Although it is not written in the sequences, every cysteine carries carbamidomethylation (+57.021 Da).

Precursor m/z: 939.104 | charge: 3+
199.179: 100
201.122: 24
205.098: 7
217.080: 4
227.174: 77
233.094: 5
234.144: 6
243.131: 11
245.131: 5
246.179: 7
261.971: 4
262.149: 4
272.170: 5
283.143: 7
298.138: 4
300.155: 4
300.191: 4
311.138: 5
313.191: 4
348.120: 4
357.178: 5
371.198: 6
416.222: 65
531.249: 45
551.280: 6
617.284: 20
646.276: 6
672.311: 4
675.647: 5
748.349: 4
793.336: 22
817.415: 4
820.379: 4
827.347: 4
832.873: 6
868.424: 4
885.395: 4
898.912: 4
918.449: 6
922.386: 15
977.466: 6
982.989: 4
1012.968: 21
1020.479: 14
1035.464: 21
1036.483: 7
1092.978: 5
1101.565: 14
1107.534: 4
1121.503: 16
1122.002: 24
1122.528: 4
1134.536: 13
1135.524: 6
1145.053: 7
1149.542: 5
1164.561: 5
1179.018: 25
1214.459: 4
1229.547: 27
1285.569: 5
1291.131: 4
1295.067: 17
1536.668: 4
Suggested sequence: LLMTDSDSALEDFDKVLEFDDGSPR, very strong
Formula: C121H187N29O46S; Monoisotopic mass: 2814.2906 Da; Cleavages seen: 14 of 24; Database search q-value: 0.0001; Protein: Uncharacterized protein (TRIADDRAFT_24576, B3RTK8); Observed mass: 2814.290 Da
Fragment ions:
199.179  a2
227.174  b2
416.222  y4
531.249  y5
1229.547  y22 2+
1179.018  y21 2+
1122.002  y20 2+ iso1
793.336  y7
1035.464  y9
1295.067  y23 2+
1121.503  y20 2+
922.386  y8
1020.479  y18 2+
1134.536  y10
243.131  int(LE)
205.098  int(MT-CO)
646.276  y6
832.873  b15-NH3 2+
233.094  int(MT)
272.170  y2
245.131  int(LM)
348.120  int(MTD)
820.379  y14 2+
217.080  int(TD)

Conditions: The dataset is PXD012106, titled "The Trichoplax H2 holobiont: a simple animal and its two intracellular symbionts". The sample was prepared from Trichoplax sp. H2. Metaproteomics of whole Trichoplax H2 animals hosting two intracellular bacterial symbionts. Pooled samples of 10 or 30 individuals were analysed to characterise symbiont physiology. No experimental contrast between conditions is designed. Experimental condition: material: whole animals. Cleavage enzyme: trypsin. Instrument: Q Exactive, HCD.